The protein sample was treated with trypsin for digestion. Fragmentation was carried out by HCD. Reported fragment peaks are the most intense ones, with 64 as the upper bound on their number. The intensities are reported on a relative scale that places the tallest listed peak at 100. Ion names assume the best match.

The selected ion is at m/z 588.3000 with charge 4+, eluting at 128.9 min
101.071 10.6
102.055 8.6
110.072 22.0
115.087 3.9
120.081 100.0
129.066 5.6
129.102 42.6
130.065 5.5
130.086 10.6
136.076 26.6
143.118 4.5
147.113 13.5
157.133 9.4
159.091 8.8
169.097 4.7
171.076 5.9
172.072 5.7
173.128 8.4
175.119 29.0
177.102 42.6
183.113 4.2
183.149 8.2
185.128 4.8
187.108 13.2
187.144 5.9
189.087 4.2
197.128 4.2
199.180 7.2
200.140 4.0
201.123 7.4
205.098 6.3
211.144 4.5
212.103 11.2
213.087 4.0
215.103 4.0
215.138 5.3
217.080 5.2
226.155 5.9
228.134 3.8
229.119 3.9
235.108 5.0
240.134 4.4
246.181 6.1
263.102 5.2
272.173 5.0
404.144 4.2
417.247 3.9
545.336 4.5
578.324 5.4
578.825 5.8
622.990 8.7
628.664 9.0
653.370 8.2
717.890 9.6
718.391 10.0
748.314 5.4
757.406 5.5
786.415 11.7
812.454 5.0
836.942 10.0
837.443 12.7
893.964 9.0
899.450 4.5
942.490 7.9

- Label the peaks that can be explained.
  * 175.119 = y1
* 417.247 = y3
* 653.370 = y10++
* 717.890 = y11++
* 786.415 = y12++
* 836.942 = y13++
* 893.964 = y14++
* 942.490 = y15++
* 628.664 = y15+++
* 205.098 = b2
* 177.102 = a2
* 187.144 = int LT-CO
* 197.128 = int LT-H2O
* 200.140 = int NL-CO
* 212.103 = int PN
* 213.087 = int DP
* 215.138 = int LT
* 228.134 = int NL
* 235.108 = int FD-CO
* 263.102 = int FD
* 101.071 = immonium Q
* 102.055 = immonium E
* 110.072 = immonium H
* 120.081 = immonium F
* 136.076 = immonium Y
* 718.391 = y11++ isotope
* 837.443 = y13++ isotope

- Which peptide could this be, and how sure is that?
  GFFDPNTHENLTYRQLLER
Assignment confidence: good